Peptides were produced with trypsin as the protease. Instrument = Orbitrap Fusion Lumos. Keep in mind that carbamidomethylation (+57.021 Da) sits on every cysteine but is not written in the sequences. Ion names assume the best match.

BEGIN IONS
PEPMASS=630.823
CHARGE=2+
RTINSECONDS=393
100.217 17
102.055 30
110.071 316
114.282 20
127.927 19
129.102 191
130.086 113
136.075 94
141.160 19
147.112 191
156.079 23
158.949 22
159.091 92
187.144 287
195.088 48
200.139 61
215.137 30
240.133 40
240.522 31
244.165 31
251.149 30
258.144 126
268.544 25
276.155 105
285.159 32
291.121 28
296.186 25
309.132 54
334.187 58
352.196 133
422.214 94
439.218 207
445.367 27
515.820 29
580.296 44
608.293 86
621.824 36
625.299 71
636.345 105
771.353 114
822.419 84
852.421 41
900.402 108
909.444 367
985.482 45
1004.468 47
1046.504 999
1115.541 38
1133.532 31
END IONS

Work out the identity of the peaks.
{"y1": 147.112, "y2": 276.155, "y3": 439.218, "y4": 625.299, "y6": 852.421, "y7": 909.444, "y8": 1046.504, "y9++": 580.296, "b2": 215.137, "b3": 352.196, "b6": 636.345, "b7": 822.419, "b8": 985.482, "y1-H2O": 129.102, "y1-NH3": 130.086, "y2-H2O": 258.144, "b3-H2O": 334.187, "a2": 187.144, "HG internal": 195.088, "LH internal": 251.149, "HGN internal": 309.132, "LHGN internal": 422.214, "imm E": 102.055, "imm H": 110.071, "imm Y": 136.075, "imm W": 159.091}

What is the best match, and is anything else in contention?
TLHGNIWYEK, very high, 99%

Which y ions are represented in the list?
y1, y2, y3, y4, y6, y7, y8 and y9.